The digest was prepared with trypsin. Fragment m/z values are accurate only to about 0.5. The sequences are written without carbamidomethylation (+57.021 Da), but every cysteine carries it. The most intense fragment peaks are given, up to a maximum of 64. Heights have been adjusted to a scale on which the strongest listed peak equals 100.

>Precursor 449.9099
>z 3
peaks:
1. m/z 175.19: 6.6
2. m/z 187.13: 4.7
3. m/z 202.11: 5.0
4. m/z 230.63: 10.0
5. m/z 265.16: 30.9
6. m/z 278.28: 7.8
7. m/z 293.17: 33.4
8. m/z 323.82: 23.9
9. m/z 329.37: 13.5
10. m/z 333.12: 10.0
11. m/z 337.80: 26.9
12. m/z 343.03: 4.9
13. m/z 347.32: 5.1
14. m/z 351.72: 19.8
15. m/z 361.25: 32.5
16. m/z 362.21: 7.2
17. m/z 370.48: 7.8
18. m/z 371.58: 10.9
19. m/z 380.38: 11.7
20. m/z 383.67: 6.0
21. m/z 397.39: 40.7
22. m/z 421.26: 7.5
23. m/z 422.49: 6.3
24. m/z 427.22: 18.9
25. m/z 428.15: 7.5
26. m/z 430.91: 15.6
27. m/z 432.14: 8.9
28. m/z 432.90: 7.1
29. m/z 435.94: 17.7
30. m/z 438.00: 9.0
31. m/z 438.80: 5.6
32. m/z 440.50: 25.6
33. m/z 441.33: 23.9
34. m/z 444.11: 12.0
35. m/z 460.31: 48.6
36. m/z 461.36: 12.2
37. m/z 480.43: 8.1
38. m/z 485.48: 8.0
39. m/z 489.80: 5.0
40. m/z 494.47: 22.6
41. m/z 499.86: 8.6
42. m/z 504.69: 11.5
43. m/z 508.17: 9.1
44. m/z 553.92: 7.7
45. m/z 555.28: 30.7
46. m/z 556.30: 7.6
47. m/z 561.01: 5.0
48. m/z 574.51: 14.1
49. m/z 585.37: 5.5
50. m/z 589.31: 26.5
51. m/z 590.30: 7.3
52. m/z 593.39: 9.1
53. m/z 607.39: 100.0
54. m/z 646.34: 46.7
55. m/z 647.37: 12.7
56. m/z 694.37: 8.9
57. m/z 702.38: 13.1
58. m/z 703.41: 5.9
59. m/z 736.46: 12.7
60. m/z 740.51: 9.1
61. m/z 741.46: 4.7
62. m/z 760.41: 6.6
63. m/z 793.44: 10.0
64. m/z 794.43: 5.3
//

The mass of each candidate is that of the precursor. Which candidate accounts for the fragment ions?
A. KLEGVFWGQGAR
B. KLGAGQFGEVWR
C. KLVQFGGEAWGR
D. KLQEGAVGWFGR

Option B. b and y ions with a match: 7 for A, 19 for B, 5 for C and 8 for D.

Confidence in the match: 0.99
Fragment assignments:
y1+	175.19
y3++	230.63
b6++	278.28
y5++	323.82
b7++	351.72
y2+	361.25
y2+ 13C	362.21
b8++	380.38
y6++	397.39
b5+	427.22
b5+ 13C	428.15
b9-H2O++	435.94
prec-H2O+++	444.11
y3+	460.31
b10-H2O++	485.48
y8++	489.80
b10++	494.47
y10++	553.92
b6+	555.28
b6+ 13C	556.30
y4+	589.31
y4+ 13C	590.30
y5+	646.34
y5+ 13C	647.37
b7+	702.38
b7+ 13C	703.41
y6+	793.44
y6+ 13C	794.43